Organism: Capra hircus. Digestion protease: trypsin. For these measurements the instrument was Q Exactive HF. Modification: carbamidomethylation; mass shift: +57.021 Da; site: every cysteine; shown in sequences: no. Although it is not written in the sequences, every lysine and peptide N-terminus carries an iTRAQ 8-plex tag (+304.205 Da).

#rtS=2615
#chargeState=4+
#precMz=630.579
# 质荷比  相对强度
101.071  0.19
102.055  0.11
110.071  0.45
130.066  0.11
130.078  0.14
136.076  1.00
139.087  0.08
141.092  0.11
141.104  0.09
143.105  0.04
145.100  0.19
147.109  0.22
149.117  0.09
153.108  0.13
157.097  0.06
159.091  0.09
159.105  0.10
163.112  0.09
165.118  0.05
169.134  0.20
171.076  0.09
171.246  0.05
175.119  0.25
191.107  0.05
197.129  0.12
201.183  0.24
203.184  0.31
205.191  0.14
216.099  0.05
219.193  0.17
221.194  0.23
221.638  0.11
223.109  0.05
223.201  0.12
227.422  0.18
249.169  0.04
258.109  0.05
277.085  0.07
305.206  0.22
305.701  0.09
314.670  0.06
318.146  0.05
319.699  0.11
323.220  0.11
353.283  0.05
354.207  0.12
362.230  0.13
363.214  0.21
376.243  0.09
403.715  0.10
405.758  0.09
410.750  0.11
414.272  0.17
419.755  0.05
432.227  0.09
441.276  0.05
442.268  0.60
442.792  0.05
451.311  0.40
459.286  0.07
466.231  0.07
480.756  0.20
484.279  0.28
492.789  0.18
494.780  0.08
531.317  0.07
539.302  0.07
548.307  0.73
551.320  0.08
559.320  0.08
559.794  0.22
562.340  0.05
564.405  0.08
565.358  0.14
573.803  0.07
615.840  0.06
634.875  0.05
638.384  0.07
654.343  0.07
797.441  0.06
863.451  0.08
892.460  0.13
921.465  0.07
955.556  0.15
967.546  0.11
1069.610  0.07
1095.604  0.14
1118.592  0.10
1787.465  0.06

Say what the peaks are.
m/z 136.076: imm(Y)
m/z 548.307: b7^2
m/z 442.268: b1
m/z 110.071: imm(H)
m/z 451.311: y1
m/z 484.279: b6^2
m/z 363.214: b4^2
m/z 101.071: imm(Q)
m/z 414.272: a1
m/z 1095.604: b7
m/z 565.358: y2
m/z 354.207: b4-18^2
m/z 319.699: b3^2
m/z 102.055: imm(E)
m/z 410.750: b5-18^2
m/z 221.638: b1^2
m/z 967.546: b6
m/z 539.302: b7-18^2
m/z 654.343: internal-PVSLEQ
m/z 638.384: b3
m/z 797.441: y4-18
m/z 419.755: b5^2

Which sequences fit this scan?
HPVSLEQYLM(ox)EGSYNK
Confidence: 99%
Other possibilities: nothing close

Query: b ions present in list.
b1, b3, b4, b5, b6 and b7.